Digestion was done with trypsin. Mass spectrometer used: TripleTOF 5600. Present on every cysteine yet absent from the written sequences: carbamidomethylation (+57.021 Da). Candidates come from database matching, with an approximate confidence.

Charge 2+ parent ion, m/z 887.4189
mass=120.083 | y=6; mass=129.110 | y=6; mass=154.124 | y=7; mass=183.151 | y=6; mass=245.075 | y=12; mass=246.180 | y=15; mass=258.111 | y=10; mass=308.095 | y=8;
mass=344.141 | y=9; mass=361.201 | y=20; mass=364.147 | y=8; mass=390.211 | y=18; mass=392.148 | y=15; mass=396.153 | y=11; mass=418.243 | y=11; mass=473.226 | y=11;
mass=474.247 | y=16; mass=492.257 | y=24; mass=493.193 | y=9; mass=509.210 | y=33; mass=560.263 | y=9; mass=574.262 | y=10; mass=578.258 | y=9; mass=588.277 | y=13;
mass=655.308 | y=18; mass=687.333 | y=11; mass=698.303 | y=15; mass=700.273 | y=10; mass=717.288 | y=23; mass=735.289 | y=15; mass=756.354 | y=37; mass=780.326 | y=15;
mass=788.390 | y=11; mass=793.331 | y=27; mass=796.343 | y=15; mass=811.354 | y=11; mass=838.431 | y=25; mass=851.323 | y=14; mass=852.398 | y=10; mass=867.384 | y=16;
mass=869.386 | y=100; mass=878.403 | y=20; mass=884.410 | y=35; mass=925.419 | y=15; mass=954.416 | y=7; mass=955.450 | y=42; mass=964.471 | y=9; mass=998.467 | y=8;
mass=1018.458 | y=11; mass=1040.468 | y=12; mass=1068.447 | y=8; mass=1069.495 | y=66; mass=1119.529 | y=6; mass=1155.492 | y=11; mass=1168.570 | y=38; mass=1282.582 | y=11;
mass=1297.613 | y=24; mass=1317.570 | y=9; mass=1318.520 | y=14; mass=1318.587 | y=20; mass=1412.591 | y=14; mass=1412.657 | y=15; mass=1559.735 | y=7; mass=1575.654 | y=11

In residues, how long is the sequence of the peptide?
15 residues long.

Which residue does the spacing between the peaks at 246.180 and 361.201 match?
The match is aspartate (D): gap 115.021, residue mass 115.027.

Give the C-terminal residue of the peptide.
Lysine [K].

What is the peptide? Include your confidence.
LTFDEVNAQTYMDVK (near certain, 99%)

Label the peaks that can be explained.
- 1069.495: y9
- 955.450: y8
- 1168.570: y10
- 756.354: y6
- 884.410: y7
- 492.257: y4
- 1297.613: y11
- 361.201: y3
- 878.403: parent-18^2+
- 655.308: y5
- 867.384: y7-17
- 474.247: y4-18
- 246.180: y2
- 698.303: y12-17^2+
- 1412.657: y12
- 588.277: b5-18
- 245.075: int DE
- 687.333: b6-18
- 1282.582: b11
- 344.141: int DEV
- 493.193: int TFDE
- 364.147: int TFD
- 1559.735: y13
- 1119.529: b10
- 120.083: imm(F)

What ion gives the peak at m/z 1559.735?
Ion y13 is the peak at m/z 1559.735: the last 13 residues (FDEVNAQTYMDVK), charge 1+.

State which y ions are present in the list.
y2, y3, y4, y5, y6, y7, y8, y9, y10, y11, y12 and y13.

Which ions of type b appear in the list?
b10 and b11.